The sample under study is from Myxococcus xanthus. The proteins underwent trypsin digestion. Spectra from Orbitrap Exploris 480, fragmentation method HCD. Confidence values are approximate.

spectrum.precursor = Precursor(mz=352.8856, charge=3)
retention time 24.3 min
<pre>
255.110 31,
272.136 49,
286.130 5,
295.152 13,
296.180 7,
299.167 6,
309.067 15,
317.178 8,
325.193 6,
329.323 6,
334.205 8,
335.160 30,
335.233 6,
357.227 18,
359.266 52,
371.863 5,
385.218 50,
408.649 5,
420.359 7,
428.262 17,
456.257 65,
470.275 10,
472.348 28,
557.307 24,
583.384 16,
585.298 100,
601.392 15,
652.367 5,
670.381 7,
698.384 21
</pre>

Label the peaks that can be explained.
b2-NH3+: 255.110
b2+: 272.136
a3+: 357.227
y3+: 359.266
b3+: 385.218
a4+: 428.262
b4+: 456.257
internal RIAE: 470.275
y4+: 472.348
a5+: 557.307
y5-H2O+: 583.384
b5+: 585.298
y5+: 601.392
b6+: 698.384

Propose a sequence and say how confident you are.
1. DRIAELLVK, 99%

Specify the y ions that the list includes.
y3, y4 and y5.